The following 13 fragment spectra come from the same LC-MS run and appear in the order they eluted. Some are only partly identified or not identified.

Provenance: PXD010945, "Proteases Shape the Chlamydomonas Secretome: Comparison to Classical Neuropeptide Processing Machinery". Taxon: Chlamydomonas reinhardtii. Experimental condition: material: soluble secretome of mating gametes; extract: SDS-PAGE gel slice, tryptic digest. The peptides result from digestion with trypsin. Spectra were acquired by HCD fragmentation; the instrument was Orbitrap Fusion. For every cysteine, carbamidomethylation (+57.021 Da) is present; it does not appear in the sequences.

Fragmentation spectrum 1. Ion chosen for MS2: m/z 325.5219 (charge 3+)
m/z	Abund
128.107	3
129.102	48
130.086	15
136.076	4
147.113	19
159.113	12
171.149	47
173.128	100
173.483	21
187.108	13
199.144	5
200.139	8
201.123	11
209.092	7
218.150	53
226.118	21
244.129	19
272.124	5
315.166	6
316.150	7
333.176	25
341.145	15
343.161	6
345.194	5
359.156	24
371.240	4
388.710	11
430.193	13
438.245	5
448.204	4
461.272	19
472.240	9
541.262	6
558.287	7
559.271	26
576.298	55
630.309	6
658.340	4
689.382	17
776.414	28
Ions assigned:
* 147.113 = y1 +K
* 218.150 = y2 +A
* 333.176 = y3 +D
* 461.272 = y4 +K
* 576.298 = y5 +D
* 689.382 = y6 +I
* 345.194 = y6++
* 776.414 = y7 +S
* 388.710 = y7++
* 438.245 = y8++ +V
* 199.144 = b2 +VV
* 129.102 = y1-H2O
* 130.086 = y1-NH3
* 200.139 = y2-H2O
* 201.123 = y2-NH3
* 315.166 = y3-H2O
* 316.150 = y3-NH3
* 558.287 = y5-H2O
* 559.271 = y5-NH3
* 171.149 = a2
* 159.113 = VS-CO internal
* 187.108 = VS internal
* 244.129 = DK internal
* 359.156 = DKD internal
* 430.193 = DKDA internal
* 472.240 = IDKD internal
Sequence: VVSIDKDAK (99%)

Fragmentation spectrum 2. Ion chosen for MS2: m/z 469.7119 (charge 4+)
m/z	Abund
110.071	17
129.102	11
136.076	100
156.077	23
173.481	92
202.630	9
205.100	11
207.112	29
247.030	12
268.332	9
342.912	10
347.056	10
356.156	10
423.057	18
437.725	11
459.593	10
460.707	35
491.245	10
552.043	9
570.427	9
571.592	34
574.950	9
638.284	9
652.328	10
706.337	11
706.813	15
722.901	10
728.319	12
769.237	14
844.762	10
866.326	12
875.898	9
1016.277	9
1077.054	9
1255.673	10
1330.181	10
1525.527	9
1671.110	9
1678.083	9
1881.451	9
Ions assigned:
* 156.077 = y1 +H
* 356.156 = y3 +AE
* 205.100 = y5+++ +KE
* 728.319 = y6 +D
* 638.284 = y12++
* 706.813 = y13++ +H
* 571.592 = y16+++ +AQT
* 207.112 = a2
* 110.071 = immonium H
* 136.076 = immonium Y
Sequence: YAQTHAGYNAADKEAEH (90%)

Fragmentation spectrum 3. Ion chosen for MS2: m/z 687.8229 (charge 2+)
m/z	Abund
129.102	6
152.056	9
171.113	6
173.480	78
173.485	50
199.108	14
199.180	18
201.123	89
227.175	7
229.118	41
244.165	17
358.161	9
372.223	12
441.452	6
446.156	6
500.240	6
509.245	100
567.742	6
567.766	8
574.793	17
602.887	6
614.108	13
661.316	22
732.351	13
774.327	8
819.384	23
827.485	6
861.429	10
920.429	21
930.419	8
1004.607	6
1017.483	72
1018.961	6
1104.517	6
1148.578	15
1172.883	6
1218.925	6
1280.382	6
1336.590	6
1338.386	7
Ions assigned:
* 1017.483 = y9
* 509.245 = y9++
* 229.118 = b2 +EV
* 358.161 = b3 +E
* 500.240 = y9-H2O++
* 201.123 = a2
Sequence: EVEEDVLDAAER (55%)

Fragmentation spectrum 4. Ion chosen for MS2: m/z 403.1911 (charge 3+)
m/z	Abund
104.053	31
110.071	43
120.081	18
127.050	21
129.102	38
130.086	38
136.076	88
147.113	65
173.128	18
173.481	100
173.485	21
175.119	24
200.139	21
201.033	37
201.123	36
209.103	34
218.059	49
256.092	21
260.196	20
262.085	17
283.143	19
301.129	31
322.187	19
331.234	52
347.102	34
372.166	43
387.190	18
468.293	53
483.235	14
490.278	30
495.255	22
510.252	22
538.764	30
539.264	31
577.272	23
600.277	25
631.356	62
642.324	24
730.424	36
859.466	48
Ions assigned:
* 147.113 = y1 +K
* 260.196 = y2 +L
* 331.234 = y3 +A
* 468.293 = y4 +H
* 631.356 = y5 +Y
* 730.424 = y6 +V
* 859.466 = y7 +E
* 510.252 = y8++ +C
* 538.764 = y9++ +G
* 129.102 = y1-H2O
* 130.086 = y1-NH3
* 209.103 = HA internal
* 218.059 = GC internal
* 301.129 = YH internal
* 322.187 = HAL internal
* 347.102 = GCE internal
* 372.166 = YHA internal
* 104.053 = immonium M
* 110.071 = immonium H
* 136.076 = immonium Y
* 539.264 = y9++ M+1
Sequence: MGCEVYHALK (99%)

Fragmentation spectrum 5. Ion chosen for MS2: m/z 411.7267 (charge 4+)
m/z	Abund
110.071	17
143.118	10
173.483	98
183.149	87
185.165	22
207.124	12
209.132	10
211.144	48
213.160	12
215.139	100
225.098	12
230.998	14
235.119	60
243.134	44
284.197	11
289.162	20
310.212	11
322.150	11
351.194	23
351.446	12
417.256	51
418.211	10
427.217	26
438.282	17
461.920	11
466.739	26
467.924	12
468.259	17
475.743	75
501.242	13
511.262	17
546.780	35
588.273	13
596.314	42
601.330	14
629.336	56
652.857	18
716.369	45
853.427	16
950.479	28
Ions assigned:
* 417.256 = y3 +NRK
* 209.132 = y3++
* 629.336 = y5 +PD
* 716.369 = y6 +S
* 853.427 = y7 +H
* 427.217 = y7++
* 950.479 = y8 +P
* 475.743 = y8++
* 511.262 = y9++ +A
* 546.780 = y10++ +A
* 596.314 = y11++ +V
* 652.857 = y12++ +L
* 467.924 = y13+++ +P
* 351.194 = y13++++
* 243.134 = b2 +LE
* 418.211 = y7-H2O++
* 466.739 = y8-H2O++
* 215.139 = a2
* 183.149 = PL-CO internal
* 185.165 = LV-CO internal
* 207.124 = PH-CO internal
* 211.144 = PL internal
* 213.160 = LV internal
* 225.098 = HS internal
* 235.119 = PH internal
* 284.197 = LVA internal
* 310.212 = PLV internal
* 322.150 = PHS internal
* 110.071 = immonium H
* 351.446 = y13++++ M+1
* 468.259 = y13+++ M+1
Sequence: LEPLVAAPHSPDNRK (99%)

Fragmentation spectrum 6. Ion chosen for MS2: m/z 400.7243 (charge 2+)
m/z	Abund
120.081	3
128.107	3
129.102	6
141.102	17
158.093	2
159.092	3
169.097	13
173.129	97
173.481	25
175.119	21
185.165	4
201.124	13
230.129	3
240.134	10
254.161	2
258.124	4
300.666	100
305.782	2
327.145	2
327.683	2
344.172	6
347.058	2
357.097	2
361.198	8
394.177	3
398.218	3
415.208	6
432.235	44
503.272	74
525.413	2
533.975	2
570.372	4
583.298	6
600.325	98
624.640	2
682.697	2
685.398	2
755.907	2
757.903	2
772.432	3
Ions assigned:
* 175.119 = y1 +R
* 361.198 = y2 +W
* 432.235 = y3 +A
* 503.272 = y4 +A
* 600.325 = y5 +P
* 300.666 = y5++
* 201.124 = b2 +SL
* 158.093 = y1-NH3
* 344.172 = y2-NH3
* 415.208 = y3-NH3
* 583.298 = y5-NH3
* 173.129 = a2
* 141.102 = PA-CO internal
* 169.097 = PA internal
* 230.129 = AW-CO internal
* 240.134 = PAA internal
* 258.124 = AW internal
* 159.092 = immonium W
Sequence: SLPAAWR (99%)

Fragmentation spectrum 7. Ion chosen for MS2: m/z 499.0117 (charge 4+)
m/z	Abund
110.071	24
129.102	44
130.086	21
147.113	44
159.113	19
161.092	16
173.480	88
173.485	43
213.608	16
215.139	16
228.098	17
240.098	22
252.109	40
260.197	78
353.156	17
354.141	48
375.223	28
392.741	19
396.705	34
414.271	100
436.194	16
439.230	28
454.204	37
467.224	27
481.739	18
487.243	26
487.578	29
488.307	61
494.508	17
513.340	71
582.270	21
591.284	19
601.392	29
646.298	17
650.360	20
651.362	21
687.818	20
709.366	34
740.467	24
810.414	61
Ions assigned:
* 147.113 = y1 +K
* 260.197 = y2 +L
* 375.223 = y3 +D
* 488.307 = y4 +I
* 601.392 = y5 +I
* 252.109 = b2 +HN
* 353.156 = b3 +T
* 454.204 = b4 +T
* 582.270 = b10++
* 646.298 = b11++ +Q
* 129.102 = y1-H2O
* 130.086 = y1-NH3
* 436.194 = b4-H2O
* 687.818 = b12-H2O++
* 494.508 = precursor-H2O++++
* 110.071 = immonium H
Sequence: HNTTPEKPEEQTIIDLK (99%)

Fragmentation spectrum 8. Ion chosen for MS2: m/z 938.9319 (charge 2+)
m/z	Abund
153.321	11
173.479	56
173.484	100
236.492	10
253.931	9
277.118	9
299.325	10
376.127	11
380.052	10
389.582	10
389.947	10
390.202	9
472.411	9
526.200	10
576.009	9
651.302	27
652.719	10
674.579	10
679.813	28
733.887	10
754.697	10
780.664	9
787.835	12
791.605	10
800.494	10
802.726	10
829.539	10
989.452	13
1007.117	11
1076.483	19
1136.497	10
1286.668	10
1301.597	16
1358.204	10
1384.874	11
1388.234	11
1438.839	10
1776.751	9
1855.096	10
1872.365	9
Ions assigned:
* 989.452 = y11
* 1076.483 = y12 +S
* 1301.597 = y15 +PGA
* 651.302 = y15++
* 679.813 = y16++ +G
* 277.118 = b2 +EF
* 390.202 = b3 +L
Sequence: EFLEGPGASGGEVGADGEAK (90%)

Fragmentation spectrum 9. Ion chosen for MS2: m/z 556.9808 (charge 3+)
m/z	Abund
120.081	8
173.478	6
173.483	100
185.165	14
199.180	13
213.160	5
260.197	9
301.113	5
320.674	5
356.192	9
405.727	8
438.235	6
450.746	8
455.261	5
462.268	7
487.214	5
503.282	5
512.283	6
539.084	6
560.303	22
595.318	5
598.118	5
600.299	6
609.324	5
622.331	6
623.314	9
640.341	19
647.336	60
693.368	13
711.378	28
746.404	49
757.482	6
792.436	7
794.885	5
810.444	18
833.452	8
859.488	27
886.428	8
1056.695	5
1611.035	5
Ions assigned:
* 260.197 = y2 +LK
* 503.282 = y4 +NE
* 560.303 = y5 +G
* 647.336 = y6 +S
* 746.404 = y7 +V
* 859.488 = y8 +L
* 455.261 = b5
* 512.283 = b6 +G
* 640.341 = b8 +AG
* 711.378 = b9 +A
* 810.444 = b10 +V
* 438.235 = b5-NH3
* 622.331 = b8-H2O
* 623.314 = b8-NH3
* 693.368 = b9-H2O
* 792.436 = b10-H2O
* 185.165 = VL-CO internal
* 213.160 = VL internal
* 301.113 = GNE internal
Sequence: QLAAAGAGAVLVSGNELK (99%)

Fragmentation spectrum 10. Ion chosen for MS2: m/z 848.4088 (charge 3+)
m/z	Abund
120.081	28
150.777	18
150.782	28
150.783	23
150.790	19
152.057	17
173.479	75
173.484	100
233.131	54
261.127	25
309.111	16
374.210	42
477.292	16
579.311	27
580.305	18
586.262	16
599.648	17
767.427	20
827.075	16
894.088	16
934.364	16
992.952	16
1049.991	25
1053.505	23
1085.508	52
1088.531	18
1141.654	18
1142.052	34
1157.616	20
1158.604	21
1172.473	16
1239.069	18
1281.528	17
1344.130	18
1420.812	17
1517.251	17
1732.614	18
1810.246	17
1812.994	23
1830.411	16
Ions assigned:
* 1088.531 = y9
* 1049.991 = y17++
* 1085.508 = y18++ +A
* 1142.052 = y19++ +I
* 261.127 = b2 +M[Oxidation]L
* 374.210 = b3 +I
* 1053.505 = y18-CH4SO++
* 233.131 = a2
* 827.075 = precursor-CH4SO+++
Sequence: M[Oxidation]LIASIM[Oxidation]EEYNKDAWEEIIGR (60%)

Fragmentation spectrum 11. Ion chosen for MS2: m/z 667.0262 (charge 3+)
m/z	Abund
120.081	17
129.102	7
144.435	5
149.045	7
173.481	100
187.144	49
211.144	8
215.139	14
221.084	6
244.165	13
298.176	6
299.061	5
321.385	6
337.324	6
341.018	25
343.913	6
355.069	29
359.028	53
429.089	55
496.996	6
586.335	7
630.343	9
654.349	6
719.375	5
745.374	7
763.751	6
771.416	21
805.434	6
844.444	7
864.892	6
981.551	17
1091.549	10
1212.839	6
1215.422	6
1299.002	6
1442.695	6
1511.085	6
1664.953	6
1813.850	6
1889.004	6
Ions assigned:
* 586.335 = y5
* 771.416 = y7 +NA
* 981.551 = y9 +PI
* 215.139 = b2 +TI
* 129.102 = y1-H2O
* 805.434 = y15-NH3++
* 187.144 = a2
* 298.176 = SPI internal
* 120.081 = immonium F
Sequence: TISAFSPISNPINAPWGVK (60%)

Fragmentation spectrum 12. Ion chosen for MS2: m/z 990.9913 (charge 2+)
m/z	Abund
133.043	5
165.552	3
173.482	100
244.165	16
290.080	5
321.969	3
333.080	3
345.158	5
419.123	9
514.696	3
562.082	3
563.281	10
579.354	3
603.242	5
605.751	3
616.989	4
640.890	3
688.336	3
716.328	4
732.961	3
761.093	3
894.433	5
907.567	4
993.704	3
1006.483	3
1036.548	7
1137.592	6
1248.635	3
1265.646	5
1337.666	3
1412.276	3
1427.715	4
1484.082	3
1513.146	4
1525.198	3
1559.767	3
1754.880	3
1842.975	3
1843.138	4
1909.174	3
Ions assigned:
* 244.165 = y2 +PK
* 563.281 = y5 +GFD
* 1036.548 = y10
* 1137.592 = y11 +T
* 1265.646 = y12 +Q
* 345.158 = b3 +AIC
* 603.242 = b5 +EE
* 716.328 = b6 +L
* 1248.635 = y12-NH3
* 688.336 = a6
* 419.123 = CEE internal
* 133.043 = immonium C(cam)
Sequence: AICEELQTGFLGVGFDPK (90%)

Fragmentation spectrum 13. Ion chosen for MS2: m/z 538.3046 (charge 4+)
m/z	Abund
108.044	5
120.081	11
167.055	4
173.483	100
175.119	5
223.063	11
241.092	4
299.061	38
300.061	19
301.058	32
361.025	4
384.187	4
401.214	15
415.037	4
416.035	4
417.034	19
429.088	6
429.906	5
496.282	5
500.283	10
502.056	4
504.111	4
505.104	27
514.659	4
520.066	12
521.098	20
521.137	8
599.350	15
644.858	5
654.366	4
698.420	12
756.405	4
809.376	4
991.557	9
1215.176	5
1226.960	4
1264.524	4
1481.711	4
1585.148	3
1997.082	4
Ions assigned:
* 175.119 = y1 +R
* 401.214 = y3 +PE
* 500.283 = y4 +V
* 599.350 = y5 +V
* 698.420 = y6 +V
* 991.557 = b9
* 496.282 = b9++
* 384.187 = y3-NH3
* 120.081 = immonium F
Sequence: IQVHTLLDALNSFVVVPER (90%)